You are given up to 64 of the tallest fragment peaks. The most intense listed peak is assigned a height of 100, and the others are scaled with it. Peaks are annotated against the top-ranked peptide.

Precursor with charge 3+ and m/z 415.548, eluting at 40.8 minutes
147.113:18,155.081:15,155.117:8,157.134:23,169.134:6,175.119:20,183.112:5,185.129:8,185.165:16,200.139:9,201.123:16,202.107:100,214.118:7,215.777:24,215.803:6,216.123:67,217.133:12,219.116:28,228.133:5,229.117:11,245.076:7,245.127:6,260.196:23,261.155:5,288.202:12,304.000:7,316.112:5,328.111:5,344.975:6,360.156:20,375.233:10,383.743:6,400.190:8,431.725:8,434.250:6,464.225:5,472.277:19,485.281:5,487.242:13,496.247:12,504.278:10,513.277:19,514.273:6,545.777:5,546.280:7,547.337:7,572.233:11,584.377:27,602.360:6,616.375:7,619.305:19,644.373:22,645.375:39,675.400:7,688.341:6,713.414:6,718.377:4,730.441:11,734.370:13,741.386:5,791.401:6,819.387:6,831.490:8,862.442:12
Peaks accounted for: 175.119 y1+; 434.250 y3+; 547.337 y4+; 791.401 y6+; 862.442 y7+; 431.725 y7++; 496.247 y8++; 545.777 y9++; 155.081 b2+; 487.242 y8-H2O++; 546.280 y9++ isotope
First choice: GPVEADELMKR
Posterior probability: 0.90
PTMs: none | Chemical formula: C52H89N15O18S | Monoisotopic mass: 1243.6231 Da | Matched intensity: 13% | Backbone bonds with an ion: 7 of 10 | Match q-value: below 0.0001 | Protein match: Glucose-6-phosphate 1-dehydrogenase (G6PD, A0AAA9SCJ6) | Taxon: Bos taurus | Precursor neutral mass: 1243.622 Da
Likely also present: NREILDESLR (3+, m/z 415.56): 288.202 y2+; 375.233 y3+; 400.190 b3+; 504.278 y4+; 513.277 b4+; 619.305 y5+; 741.386 b6+

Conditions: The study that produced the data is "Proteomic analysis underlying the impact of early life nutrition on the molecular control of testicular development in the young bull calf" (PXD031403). The analysed material came from Bos taurus. Recorded for this sample: material: testes parenchyma. The peptides result from digestion with trypsin. Mass spectrometer Q Exactive, fragmentation HCD.